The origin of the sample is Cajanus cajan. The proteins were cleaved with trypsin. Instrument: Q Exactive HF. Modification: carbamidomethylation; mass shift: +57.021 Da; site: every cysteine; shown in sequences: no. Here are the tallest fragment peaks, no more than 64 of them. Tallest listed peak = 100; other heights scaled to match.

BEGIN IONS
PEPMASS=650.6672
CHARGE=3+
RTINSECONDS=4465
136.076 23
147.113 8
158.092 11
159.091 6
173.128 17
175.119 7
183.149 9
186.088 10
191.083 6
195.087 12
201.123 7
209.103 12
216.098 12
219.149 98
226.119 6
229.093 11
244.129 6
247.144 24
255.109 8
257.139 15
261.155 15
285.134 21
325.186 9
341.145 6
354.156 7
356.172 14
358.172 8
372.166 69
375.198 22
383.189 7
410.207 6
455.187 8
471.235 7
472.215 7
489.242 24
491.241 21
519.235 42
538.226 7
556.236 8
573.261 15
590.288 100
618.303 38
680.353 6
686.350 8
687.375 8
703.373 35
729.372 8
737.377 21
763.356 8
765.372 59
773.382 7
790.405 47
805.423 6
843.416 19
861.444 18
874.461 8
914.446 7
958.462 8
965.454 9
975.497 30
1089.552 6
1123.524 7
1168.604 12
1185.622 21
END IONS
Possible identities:
1. FVYAHFPINASITNNNK | 99%
Molecular formula: C90H132N24O25
Error: +0.1 ppm
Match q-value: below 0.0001
Observed mass: 1948.980 Da
Residues whose order the peaks leave open: F1-V2, A4-H5, P7-N9
Interpreted peaks:
m/z 136.076: imm(Y)
m/z 147.113: y1
m/z 158.092: internal NA-CO
m/z 173.128: internal SI-CO
m/z 186.088: internal NA
m/z 201.123: internal SI
m/z 209.103: internal AH
m/z 216.098: internal TN
m/z 219.149: a2
m/z 229.093: internal NN
m/z 244.129: y2-NH3
m/z 247.144: b2
m/z 257.139: internal HF-CO
m/z 261.155: y2
m/z 285.134: internal HF
m/z 325.186: internal PIN
m/z 356.172: internal AHF
m/z 358.172: y3-NH3
m/z 372.166: internal YAH
m/z 375.198: y3
m/z 383.189: b6^2
m/z 410.207: b3
m/z 472.215: y4-NH3
m/z 489.242: y4
m/z 519.235: internal YAHF
m/z 573.261: y5-NH3
m/z 590.288: y5
m/z 618.303: b5
m/z 686.350: y6-NH3
m/z 703.373: y6
m/z 737.377: a6
m/z 765.372: b6
m/z 773.382: y7-NH3
m/z 790.405: y7
m/z 861.444: y8
m/z 958.462: y9-NH3
m/z 975.497: p^2
m/z 1089.552: b9
m/z 1168.604: y11-NH3
m/z 1185.622: y11
Likely also present: GHYLNATAGTCEEMIKR, charge 3, m/z 650.98; its peaks: y1 175.119, b2 195.087, b4 471.235, y6 805.423, y7 965.454, y9 1123.524